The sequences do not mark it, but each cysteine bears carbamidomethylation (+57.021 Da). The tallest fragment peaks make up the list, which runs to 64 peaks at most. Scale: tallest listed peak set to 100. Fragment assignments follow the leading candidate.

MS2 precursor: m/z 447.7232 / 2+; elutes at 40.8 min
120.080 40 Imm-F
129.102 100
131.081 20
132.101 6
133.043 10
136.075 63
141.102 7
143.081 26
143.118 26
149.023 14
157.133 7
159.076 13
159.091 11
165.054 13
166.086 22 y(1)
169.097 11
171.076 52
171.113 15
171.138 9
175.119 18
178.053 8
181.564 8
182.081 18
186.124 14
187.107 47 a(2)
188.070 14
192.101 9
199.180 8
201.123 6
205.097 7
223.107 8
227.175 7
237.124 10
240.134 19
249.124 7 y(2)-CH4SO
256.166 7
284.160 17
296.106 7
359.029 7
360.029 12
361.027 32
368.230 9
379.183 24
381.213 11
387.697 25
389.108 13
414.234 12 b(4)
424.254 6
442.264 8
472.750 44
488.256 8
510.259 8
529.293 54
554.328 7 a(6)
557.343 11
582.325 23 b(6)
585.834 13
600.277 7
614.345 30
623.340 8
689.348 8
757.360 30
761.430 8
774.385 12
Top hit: DVKAPAM[+15.9949]F - possible

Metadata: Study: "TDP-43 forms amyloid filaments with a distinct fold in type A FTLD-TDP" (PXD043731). The biological material was derived from Homo sapiens. enzyme=chymotrypsin. Run on Orbitrap Eclipse, fragmented with HCD.